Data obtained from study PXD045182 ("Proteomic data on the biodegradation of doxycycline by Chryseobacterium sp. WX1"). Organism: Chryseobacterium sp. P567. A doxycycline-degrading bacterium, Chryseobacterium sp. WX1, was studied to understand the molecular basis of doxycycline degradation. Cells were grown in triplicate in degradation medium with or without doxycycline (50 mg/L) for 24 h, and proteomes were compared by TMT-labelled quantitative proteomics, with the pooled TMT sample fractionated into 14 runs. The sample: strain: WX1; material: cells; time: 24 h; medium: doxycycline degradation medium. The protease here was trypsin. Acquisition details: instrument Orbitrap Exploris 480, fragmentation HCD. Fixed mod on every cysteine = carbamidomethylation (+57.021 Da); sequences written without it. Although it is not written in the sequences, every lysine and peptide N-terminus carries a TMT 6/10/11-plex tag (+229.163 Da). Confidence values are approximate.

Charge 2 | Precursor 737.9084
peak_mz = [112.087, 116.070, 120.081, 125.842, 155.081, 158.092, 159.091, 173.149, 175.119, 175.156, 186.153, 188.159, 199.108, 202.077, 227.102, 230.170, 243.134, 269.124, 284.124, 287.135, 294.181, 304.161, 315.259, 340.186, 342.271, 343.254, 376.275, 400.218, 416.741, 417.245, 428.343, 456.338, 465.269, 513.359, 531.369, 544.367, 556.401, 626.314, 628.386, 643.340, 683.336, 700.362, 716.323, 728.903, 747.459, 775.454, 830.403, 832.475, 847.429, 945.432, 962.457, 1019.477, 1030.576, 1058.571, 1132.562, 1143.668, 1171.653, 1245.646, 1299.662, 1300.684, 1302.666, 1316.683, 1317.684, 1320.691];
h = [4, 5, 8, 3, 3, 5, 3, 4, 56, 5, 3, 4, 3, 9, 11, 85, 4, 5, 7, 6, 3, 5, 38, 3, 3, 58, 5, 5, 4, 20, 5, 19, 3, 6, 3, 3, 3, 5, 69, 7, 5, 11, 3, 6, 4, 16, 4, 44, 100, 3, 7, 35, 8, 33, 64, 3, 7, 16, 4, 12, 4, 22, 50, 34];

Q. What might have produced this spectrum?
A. IIGDFGPEIER
Estimated confidence: confident, 99%
Other candidates: nothing close

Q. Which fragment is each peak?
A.
y1: 175.119
y2: 304.161
y3: 417.245
y5: 643.340
y6: 700.362
y7: 847.429
y8: 962.457
y9: 1019.477
y10: 1132.562
b1: 343.254
b2: 456.338
b3: 513.359
b4: 628.386
b5: 775.454
b6: 832.475
b8: 1058.571
b9: 1171.653
y1-NH3: 158.092
y2-NH3: 287.135
y3-NH3: 400.218
y5-NH3: 626.314
y6-NH3: 683.336
y7-NH3: 830.403
y8-NH3: 945.432
a1: 315.259
a2: 428.343
a5: 747.459
a8: 1030.576
precursor-H2O++: 728.903
GP internal: 155.081
PE-CO internal: 199.108
PE internal: 227.102
EI internal: 243.134
GPE internal: 284.124
PEI internal: 340.186
R-NH3 immonium: 112.087
F immonium: 120.081
whole tag: 230.170

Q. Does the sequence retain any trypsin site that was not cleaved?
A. No.